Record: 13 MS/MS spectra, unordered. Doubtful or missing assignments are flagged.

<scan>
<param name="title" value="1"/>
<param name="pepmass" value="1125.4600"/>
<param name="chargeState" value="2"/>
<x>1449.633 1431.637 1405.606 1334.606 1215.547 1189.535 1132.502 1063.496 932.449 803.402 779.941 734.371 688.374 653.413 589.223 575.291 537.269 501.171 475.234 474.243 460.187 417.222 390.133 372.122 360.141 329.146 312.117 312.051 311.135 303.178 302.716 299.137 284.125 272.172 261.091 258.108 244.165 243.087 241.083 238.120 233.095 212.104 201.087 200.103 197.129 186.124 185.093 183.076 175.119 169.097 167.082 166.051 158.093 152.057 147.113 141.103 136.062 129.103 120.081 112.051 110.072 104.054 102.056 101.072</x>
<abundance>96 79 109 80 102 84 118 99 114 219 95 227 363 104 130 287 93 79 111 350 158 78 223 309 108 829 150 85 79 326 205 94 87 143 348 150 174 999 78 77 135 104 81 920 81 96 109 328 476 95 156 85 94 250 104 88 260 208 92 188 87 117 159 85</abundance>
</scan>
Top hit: unidentified
Neutral mass: 2248.905 Da

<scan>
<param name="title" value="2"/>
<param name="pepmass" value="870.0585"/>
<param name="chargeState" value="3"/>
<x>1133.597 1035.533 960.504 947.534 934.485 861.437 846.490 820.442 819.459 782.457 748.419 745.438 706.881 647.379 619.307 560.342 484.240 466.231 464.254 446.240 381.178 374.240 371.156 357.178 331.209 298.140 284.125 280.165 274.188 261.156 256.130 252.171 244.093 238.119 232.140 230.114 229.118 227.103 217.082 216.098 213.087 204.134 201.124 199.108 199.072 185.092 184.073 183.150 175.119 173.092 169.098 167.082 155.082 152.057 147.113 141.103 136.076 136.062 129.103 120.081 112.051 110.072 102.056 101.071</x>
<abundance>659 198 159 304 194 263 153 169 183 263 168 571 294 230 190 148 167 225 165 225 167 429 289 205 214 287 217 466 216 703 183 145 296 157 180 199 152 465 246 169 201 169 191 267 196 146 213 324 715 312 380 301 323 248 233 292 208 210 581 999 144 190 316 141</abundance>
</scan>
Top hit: ATESIAGESVANS(ph)EFTDATSSVIGGK
ID confidence: long shot
Could also be: ATESIAGES(ph)VANSEFTDATSSVIGGK [long shot]; ATES(ph)IAGESVANSEFTDATSSVIGGK [long shot]
The fragments leave the site open.
Neutral mass: 2607.154 Da
Fragment ions under the best match: 102.056 immonium E, 120.081 immonium F, 129.103 y(1)-H2O, 147.113 y(1), 155.082 b(2)-H2O, 173.092 b(2), 204.134 y(2), 261.156 y(3), 284.125 b(3)-H2O, 371.156 b(4)-H2O, 374.240 y(4), 484.240 b(5)-H2O, 560.342 y(6), 647.379 y(7), 748.419 y(8), 819.459 y(9), 934.485 y(10), 1035.533 y(11)

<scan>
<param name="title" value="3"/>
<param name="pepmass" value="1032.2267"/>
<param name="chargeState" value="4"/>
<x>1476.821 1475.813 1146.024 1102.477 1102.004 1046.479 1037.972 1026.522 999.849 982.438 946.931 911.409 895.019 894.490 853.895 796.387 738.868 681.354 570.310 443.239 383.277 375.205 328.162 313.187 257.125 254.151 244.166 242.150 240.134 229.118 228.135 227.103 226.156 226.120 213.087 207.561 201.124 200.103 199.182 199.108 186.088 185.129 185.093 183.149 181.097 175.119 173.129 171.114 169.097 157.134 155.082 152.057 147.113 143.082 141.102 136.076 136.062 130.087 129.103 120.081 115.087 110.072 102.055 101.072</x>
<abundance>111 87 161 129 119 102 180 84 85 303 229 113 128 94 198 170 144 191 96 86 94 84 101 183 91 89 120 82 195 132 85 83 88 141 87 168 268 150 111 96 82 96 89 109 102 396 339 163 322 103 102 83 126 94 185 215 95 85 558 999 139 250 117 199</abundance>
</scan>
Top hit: no reliable match
Neutral mass: 4124.878 Da

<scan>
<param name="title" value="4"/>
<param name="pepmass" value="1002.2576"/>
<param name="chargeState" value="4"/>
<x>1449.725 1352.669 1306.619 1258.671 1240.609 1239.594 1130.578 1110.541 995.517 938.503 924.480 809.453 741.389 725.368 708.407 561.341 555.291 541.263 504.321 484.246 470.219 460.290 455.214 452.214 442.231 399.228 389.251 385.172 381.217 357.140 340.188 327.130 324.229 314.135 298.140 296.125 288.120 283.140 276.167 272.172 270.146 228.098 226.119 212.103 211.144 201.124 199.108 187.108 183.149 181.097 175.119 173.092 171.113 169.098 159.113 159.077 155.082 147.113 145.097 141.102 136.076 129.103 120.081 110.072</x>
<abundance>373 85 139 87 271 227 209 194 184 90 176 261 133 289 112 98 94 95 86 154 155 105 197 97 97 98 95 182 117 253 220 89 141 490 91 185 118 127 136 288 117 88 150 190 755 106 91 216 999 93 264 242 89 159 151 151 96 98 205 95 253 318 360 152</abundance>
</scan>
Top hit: unassigned
Neutral mass: 4005.001 Da

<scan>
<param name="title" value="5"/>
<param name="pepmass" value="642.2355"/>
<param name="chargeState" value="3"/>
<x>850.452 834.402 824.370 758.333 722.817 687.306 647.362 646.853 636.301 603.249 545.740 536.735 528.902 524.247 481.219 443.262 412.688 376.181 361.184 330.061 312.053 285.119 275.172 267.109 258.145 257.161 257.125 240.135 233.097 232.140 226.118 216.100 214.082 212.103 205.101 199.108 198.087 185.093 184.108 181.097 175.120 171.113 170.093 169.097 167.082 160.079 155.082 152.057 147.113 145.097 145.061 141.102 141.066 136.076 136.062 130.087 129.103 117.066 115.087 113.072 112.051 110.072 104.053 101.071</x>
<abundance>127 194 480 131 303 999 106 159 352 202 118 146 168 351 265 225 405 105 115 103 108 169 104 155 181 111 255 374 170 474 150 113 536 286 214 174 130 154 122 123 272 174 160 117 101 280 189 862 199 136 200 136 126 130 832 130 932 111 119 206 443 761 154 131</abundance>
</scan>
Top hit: SGS(ph)AAS(ph)VDEHHYYEGR
ID confidence: likely
Could also be: S(ph)GSAAS(ph)VDEHHYYEGR [long shot]
The fragments leave the site open.
Neutral mass: 1923.685 Da
Fragment ions under the best match: 110.072 immonium H, 117.066 a(2), 136.076 immonium Y, 145.061 b(2), 175.120 y(1), 181.097 y(3)^2, 214.082 b(3)-H3PO4, 232.140 y(2), 285.119 b(4)-H3PO4, 361.184 y(3), 412.688 y(6)^2, 481.219 y(7)^2, 524.247 y(4), 536.735 y(8)-H2O^2, 545.740 y(8)^2, 603.249 y(9)^2, 687.306 y(5), 722.817 y(12)-H3PO4^2, 758.333 y(13)-H3PO4^2, 824.370 y(6)

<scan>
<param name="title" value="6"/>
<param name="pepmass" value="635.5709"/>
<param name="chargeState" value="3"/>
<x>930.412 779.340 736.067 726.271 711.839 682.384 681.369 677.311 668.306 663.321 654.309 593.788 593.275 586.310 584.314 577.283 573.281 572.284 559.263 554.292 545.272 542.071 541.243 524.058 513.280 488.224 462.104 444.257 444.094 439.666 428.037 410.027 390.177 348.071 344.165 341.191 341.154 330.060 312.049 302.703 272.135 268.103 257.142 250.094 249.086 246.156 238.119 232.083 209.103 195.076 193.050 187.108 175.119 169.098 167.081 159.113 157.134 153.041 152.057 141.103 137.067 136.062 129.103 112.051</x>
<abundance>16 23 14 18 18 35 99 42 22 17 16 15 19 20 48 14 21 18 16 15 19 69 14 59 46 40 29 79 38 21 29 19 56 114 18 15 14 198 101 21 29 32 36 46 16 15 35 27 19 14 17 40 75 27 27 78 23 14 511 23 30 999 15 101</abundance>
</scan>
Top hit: RDS(ph)FAS(ph)STNPAS(ph)PTAR
ID confidence: toss-up
Could also be: RDS(ph)FASS(ph)TNPAS(ph)PTAR [long shot]; RDS(ph)FASST(ph)NPAS(ph)PTAR [long shot]; RDSFAS(ph)S(ph)TNPAS(ph)PTAR [long shot]
The fragments leave the site open.
Neutral mass: 1903.691 Da
Fragment ions under the best match: 175.119 y(1), 246.156 y(2), 257.142 y(5)-H3PO4^2, 272.135 b(2), 341.154 b(3)-H3PO4, 341.191 y(7)-H3PO4^2, 390.177 y(7)^2, 444.257 y(4), 488.224 b(4)-H3PO4, 513.280 y(5)-H3PO4, 541.243 y(10)^2, 559.263 b(5)-H3PO4, 584.314 y(6)-H3PO4, 681.369 y(7)-H3PO4, 682.384 y(7)-H3PO4 isotope, 779.340 y(7)

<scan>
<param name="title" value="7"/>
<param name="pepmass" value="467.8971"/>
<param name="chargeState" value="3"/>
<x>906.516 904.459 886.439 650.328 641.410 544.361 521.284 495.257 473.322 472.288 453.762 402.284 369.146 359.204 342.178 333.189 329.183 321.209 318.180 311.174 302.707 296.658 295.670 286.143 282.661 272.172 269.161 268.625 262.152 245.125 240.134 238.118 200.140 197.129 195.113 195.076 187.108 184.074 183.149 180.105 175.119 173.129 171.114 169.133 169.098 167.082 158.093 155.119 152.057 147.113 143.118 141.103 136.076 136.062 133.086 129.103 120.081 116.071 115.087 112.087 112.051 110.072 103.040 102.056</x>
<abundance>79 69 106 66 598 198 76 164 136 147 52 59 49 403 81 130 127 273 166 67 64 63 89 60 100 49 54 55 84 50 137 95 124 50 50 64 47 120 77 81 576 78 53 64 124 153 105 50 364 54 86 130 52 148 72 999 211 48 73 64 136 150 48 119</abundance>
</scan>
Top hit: LGTKSS(ph)FELPSR
ID confidence: toss-up
Could also be: LGTKS(ph)SFELPSR [long shot]; LGT(ph)KSSFELPSR [long shot]
The fragments leave the site open.
Neutral mass: 1400.669 Da
Fragment ions under the best match: 102.056 immonium E, 112.087 immonium R-NH3, 120.081 immonium F, 143.118 a(2), 158.093 y(1)-NH3, 171.114 b(2), 175.119 y(1), 180.105 y(3)^2, 245.125 y(2)-NH3, 262.152 y(2), 342.178 y(3)-NH3, 359.204 y(3), 472.288 y(4), 904.459 y(8)-H3PO4

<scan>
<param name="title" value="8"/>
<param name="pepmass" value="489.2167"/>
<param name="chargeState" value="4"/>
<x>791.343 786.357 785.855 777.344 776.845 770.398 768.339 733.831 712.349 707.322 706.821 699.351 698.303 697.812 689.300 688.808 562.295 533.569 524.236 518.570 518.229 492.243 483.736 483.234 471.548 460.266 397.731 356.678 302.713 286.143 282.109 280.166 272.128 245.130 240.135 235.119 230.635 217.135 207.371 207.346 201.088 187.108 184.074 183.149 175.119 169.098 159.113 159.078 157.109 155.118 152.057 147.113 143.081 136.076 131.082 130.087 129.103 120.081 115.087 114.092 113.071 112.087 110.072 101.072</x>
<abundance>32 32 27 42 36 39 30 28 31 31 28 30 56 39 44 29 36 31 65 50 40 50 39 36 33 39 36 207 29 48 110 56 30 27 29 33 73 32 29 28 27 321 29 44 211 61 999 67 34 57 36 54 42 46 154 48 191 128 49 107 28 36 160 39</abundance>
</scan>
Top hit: SVVSAS(ph)SASDRDHDRER
ID confidence: toss-up
Could also be: SVVSASS(ph)ASDRDHDRER [long shot]; SVVSASSAS(ph)DRDHDRER [long shot]; SVVS(ph)ASSASDRDHDRER [long shot]
The fragments leave the site open.
Neutral mass: 1952.838 Da
Fragment ions under the best match: 110.072 immonium H, 112.087 immonium R-NH3, 131.082 internal-SA-CO, 157.109 y(1)-H2O, 159.078 internal-SA, 159.113 a(2), 169.098 b(2)-H2O, 175.119 y(1), 187.108 b(2), 230.635 y(3)^2, 356.678 y(5)^2, 460.266 y(3), 483.234 y(7)-H2O^2, 483.736 y(7)-H2O^2 isotope, 492.243 y(7)^2, 706.821 y(12)-H3PO4^2, 707.322 y(12)-H3PO4^2 isotope, 712.349 y(5), 785.855 y(14)-H3PO4^2, 786.357 y(14)-H3PO4^2 isotope

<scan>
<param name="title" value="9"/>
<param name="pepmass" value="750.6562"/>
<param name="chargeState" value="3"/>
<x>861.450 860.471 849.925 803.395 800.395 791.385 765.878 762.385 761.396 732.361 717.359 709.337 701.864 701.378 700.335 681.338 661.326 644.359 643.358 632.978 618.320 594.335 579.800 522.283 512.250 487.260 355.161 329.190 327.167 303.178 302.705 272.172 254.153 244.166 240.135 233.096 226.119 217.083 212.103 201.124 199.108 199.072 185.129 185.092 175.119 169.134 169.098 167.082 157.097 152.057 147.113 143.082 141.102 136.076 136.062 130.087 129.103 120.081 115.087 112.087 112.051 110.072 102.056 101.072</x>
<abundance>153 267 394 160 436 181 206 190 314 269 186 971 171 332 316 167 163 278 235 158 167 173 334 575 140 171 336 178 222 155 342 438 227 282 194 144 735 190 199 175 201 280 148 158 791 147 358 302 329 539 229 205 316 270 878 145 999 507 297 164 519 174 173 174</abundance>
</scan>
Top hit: GVS(ph)EVS(ph)IGSDDSELARPNTR picked at isotope +1
ID confidence: near certain
Calculated monoisotopic mass: 2247.9410 Da
Share of listed intensity explained: 39%
Backbone bonds with an ion: 8 of 19
Neutral mass: 2248.947 Da (M+1 peak)
Fragment ions: 102.056 immonium E, 112.087 immonium R-NH3, 129.103 a(2), 157.097 b(2), 175.119 y(1), 226.119 b(3)-H3PO4, 355.161 b(4)-H3PO4, 487.260 y(4), 522.283 y(9)^2, 579.800 y(10)^2, 643.358 y(5), 644.359 y(5) isotope, 700.335 y(13)-H2O^2, 709.337 y(13)^2, 765.878 y(14)^2, 800.395 y(15)-H3PO4^2, 849.925 y(16)-H3PO4^2

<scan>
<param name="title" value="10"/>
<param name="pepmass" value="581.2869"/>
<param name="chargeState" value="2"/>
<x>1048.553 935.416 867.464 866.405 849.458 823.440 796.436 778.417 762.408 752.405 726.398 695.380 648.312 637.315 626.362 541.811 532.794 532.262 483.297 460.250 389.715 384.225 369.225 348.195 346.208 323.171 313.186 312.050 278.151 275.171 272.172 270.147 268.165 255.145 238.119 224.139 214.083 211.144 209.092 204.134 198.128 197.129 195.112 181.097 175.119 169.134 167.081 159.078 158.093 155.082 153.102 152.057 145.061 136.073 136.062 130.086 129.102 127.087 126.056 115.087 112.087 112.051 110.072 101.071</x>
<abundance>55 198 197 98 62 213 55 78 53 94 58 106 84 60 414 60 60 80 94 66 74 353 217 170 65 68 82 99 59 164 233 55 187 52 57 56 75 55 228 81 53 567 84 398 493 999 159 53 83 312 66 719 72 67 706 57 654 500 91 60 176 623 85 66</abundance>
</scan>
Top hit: PVATS(ph)PSAVPR
ID confidence: near certain
Calculated monoisotopic mass: 1160.5591 Da
Share of listed intensity explained: 32%
Backbone bonds with an ion: 5 of 10
Neutral mass: 1160.559 Da
Fragment ions: 112.087 immonium R-NH3, 158.093 y(1)-NH3, 169.134 a(2), 175.119 y(1), 197.129 b(2), 255.145 y(2)-NH3, 268.165 b(3), 272.172 y(2), 348.195 y(7)-H3PO4^2, 626.362 y(6), 695.380 y(7)-H3PO4, 796.436 y(8)-H3PO4, 867.464 y(9)-H3PO4

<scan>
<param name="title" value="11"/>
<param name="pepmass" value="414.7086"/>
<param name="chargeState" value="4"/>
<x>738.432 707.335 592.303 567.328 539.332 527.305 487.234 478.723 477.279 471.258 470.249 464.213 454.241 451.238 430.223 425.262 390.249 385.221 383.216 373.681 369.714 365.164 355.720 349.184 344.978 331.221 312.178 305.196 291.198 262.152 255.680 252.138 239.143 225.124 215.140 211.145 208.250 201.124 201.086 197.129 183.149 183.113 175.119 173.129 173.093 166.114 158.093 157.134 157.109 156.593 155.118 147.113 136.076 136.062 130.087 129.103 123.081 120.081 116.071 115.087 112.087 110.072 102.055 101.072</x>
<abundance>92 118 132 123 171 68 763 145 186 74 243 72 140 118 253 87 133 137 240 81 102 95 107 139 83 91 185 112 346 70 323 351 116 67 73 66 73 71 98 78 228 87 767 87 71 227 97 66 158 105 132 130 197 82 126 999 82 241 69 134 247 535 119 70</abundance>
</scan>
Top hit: none found
Neutral mass: 1654.805 Da

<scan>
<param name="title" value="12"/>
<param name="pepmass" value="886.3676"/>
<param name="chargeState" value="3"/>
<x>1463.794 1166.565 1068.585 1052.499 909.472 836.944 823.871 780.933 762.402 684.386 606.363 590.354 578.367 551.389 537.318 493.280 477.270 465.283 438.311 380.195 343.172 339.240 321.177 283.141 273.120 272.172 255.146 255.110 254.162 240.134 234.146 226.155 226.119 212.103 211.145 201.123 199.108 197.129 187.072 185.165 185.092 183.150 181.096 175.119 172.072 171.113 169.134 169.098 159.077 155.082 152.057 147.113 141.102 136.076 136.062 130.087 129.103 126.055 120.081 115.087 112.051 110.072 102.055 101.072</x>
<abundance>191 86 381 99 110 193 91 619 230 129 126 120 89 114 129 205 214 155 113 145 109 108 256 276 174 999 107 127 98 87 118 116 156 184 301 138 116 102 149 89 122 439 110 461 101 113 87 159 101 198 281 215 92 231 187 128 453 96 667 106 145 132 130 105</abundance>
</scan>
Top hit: no confident match
Neutral mass: 2656.081 Da

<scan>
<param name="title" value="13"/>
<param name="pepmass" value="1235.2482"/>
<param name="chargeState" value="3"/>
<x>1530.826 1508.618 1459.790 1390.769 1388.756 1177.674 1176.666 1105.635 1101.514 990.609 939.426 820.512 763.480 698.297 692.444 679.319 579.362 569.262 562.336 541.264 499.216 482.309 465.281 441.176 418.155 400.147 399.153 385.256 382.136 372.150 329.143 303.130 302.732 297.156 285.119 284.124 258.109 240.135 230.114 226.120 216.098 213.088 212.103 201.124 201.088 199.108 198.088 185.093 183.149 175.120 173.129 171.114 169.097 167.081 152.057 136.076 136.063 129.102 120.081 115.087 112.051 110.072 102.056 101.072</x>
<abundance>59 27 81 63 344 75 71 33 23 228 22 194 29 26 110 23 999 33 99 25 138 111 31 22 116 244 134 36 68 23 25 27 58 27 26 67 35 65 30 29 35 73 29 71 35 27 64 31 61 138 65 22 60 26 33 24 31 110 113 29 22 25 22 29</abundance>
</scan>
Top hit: no reliable match
Neutral mass: 3702.723 Da

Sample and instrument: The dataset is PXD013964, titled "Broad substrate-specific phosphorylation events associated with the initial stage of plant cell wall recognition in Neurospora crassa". Sample from Neurospora crassa. Mass spectrometer: Q Exactive.